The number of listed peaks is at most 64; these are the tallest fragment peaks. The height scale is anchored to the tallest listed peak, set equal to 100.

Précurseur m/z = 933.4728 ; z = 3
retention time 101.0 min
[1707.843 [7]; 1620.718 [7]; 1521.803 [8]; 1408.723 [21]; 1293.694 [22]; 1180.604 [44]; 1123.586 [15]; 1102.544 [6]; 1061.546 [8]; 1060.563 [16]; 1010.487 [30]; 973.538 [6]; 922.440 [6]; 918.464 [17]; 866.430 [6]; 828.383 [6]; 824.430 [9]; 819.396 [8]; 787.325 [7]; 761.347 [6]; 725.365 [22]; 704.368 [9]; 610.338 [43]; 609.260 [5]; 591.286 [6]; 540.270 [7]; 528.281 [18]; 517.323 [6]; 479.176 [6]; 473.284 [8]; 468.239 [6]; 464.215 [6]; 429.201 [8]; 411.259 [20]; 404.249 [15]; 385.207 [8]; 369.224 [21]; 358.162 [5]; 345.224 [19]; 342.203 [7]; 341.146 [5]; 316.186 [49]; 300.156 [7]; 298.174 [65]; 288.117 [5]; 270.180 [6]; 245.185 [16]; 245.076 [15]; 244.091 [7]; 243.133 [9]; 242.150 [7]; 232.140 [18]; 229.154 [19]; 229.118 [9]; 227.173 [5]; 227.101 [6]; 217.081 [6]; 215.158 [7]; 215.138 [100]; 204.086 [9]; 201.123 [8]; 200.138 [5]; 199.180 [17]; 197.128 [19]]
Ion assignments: 197.128 b2-H2O | 201.123 int LD-CO | 215.138 b2 | 229.118 int LD | 232.140 y2 | 242.150 int QL | 243.133 int EL | 298.174 b3-H2O | 300.156 int GEL | 316.186 b3 | 342.203 int LDL | 345.224 y3 | 358.162 int ELD | 411.259 b4-H2O | 468.239 y8-H2O²⁺ | 473.284 y4 | 610.338 y5 | 725.365 y6 | 824.430 y7 | 1010.487 y9 | 1123.586 y10 | 1180.604 y11 | 1293.694 y12 | 1408.723 y13 | 1521.803 y14 | 1707.843 y16
Interpretation: TITITSTGTGSAGELDLGLGEVDHQLGR - near certain, 98%
Modifications: none
Elemental formula: C117H196N34O45
Theoretical neutral mass: 2797.4094 Da
Intensity explained: 63%
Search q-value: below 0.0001
Protein match: Collagen alpha-1(V) chain isoform X2 (col5a1, A0AC58ICA1)
Residues: 385-412
Protein's organism: Danio rerio
Order taken from the database: T1-I2, I4-A12, G13-E14, G20-E21, G27-R28

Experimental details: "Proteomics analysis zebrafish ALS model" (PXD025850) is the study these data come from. Taxon: Danio rerio. Recorded for this sample: material: whole larvae; time: 6 days post fertilization. Proteolytic enzyme: trypsin. Data acquired on Q Exactive.